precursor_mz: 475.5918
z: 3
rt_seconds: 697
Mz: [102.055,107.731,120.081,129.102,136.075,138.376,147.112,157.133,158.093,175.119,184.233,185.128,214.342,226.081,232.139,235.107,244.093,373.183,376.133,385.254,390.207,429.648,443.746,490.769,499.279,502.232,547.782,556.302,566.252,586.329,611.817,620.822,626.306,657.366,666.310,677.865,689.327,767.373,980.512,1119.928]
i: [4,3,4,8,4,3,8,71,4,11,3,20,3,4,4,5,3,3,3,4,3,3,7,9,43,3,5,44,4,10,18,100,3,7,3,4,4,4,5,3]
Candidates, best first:
* AIENPSRAPVQSR (confidence 99%)
Calculated mass: 1423.7532 Da
Precursor error: +0.3 ppm
Intensity explained: 79%
From protein: Oxidoreductase molybdopterin-binding domain-containing protein (ASPBRDRAFT_173972, A0A1L9UNY7)
Position in protein: 365-377
Taxon: Aspergillus brasiliensis
Precursor neutral mass: 1423.754 Da
Order not shown by the fragments: A1-I2, P5-R7, P9-V10, Q11-S12
Matched peaks:
* 102.055 = Imm-E
* 157.133 = a2
* 158.093 = y1-NH3
* 175.119 = y1
* 185.128 = b2
* 226.081 = EN-H2O internal
* 244.093 = EN internal
* 373.183 = y3-NH3
* 390.207 = y3
* 490.769 = y9-NH3++
* 499.279 = y9++
* 547.782 = y10-NH3++
* 556.302 = y10++
* 586.329 = y5
* 611.817 = y11-H2O++
* 620.822 = y11++
* 657.366 = y6

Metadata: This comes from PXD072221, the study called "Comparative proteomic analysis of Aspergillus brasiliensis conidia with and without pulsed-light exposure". Sampled organism(s): Aspergillus brasiliensis CBS 101740. The protease used was trypsin. MS/MS acquired on Q Exactive HF.